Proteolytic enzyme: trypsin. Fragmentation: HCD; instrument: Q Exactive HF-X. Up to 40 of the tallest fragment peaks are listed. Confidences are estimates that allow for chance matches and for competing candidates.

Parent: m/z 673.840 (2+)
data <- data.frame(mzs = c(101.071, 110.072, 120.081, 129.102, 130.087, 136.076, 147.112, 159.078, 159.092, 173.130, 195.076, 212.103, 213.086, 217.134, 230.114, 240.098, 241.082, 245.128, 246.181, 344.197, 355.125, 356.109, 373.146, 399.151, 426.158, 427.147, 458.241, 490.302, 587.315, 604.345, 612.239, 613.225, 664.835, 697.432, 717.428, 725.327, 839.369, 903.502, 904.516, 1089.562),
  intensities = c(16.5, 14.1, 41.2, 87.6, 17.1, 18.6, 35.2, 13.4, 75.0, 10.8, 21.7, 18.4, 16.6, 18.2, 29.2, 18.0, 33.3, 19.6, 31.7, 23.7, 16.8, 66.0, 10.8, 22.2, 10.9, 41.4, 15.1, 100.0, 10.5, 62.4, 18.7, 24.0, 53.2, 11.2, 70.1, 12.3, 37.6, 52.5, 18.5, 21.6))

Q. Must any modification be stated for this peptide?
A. The answer is no.

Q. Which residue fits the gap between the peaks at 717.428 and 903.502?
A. The difference is 186.074, which corresponds to tryptophan (W), residue mass 186.079.

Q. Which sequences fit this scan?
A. {"QEDAWINPFVK": "confident"}

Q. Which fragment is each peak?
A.
* 147.112 = y1 +K
* 246.181 = y2 +V
* 490.302 = y4 +PF
* 604.345 = y5 +N
* 717.428 = y6 +I
* 903.502 = y7 +W
* 1089.562 = y9 +DA
* 129.102 = y1-H2O
* 130.087 = y1-NH3
* 587.315 = y5-NH3
* 240.098 = b2-H2O
* 241.082 = b2-NH3
* 355.125 = b3-H2O
* 356.109 = b3-NH3
* 426.158 = b4-H2O
* 427.147 = b4-NH3
* 612.239 = b5-H2O
* 613.225 = b5-NH3
* 725.327 = b6-H2O
* 839.369 = b7-H2O
* 101.071 = a1
* 230.114 = a2
* 664.835 = prec-H2O^2+
* 212.103 = NP internal
* 217.134 = PF-CO internal
* 245.128 = PF internal
* 344.197 = PFV internal
* 458.241 = NPFV internal
* 120.081 = imm(F)
* 159.092 = imm(W)

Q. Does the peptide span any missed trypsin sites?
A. No site was missed.